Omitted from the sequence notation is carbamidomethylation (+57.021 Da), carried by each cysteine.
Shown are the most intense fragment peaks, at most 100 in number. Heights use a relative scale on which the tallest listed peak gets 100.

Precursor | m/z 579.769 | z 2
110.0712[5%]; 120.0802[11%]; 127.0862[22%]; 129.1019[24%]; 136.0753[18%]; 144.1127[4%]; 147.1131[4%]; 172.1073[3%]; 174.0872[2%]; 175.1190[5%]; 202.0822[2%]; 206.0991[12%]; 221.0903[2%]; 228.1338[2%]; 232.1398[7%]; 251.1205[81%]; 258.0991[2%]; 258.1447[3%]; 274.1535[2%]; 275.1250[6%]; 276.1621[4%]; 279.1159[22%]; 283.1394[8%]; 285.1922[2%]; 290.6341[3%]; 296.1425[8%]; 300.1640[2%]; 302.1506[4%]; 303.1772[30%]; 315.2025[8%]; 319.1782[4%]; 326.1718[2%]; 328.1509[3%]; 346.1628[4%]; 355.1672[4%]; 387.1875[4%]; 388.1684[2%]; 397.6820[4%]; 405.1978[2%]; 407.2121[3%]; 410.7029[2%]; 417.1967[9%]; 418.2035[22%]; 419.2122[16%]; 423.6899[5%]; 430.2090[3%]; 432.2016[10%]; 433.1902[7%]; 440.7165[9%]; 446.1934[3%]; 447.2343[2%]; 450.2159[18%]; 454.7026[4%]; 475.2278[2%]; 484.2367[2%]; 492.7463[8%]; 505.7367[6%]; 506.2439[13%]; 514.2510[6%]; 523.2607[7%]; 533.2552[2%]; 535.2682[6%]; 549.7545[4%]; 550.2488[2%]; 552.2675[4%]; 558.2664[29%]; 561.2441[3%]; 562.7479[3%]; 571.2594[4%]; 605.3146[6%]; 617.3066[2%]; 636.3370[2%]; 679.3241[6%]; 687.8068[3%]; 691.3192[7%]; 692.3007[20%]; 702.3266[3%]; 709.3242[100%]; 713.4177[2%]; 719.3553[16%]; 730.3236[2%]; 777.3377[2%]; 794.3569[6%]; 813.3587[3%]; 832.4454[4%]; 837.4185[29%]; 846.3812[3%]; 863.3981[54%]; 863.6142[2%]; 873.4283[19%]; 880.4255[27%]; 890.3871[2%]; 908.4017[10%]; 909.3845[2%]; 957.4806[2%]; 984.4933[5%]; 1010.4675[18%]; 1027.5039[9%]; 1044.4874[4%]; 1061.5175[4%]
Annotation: 709.3242 (y6); 251.1205 (a2); 863.3981 (y7-NH3); 303.1772 (y3); 880.4255 (y7); 279.1159 (b2); 418.2035 (y4); 692.3007 (y6-NH3); 450.2159 (b3); 136.0753 (imm Y); 1010.4675 (y8-NH3); 120.0802 (imm F); 432.2016 (b3-H2O); 440.7165 (y7^2); 691.3192 (y6-H2O); 433.1902 (b3-NH3); 232.1398 (y2); 514.2510 (y8^2); 505.7367 (y8-NH3^2); 175.1190 (y1); 346.1628 (y6-H2O^2); 571.2594 (precursor-NH3^2); 319.1782 (FK[Carbamyl] internal); 355.1672 (y6^2); 561.2441 (b4-NH3); 447.2343 (FK[Carbamyl]Q internal); 300.1640 (K[Carbamyl]Q internal); 909.3845 (b7-H2O)
Match: MFK[Carbamyl]QYDAGR, good, 90%
PTMs: carbamylation on K3
Calculated mass: 1157.5288 Da
Cleavages seen: 7 of 8
From protein: EF-hand domain-containing protein D2 (EFHD2, Q96C19)
Organism: Homo sapiens
Observed mass: 1157.523 Da
Order taken from the database: Q4-Y5

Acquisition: The sample derives from Homo sapiens. Sample conditions: material: colon biopsy tissue; clinical group: severe ulcerative colitis; treatment: none (no infliximab history). Proteins were cut into peptides with trypsin. Fragmentation by HCD; spectra measured on Orbitrap Exploris 480.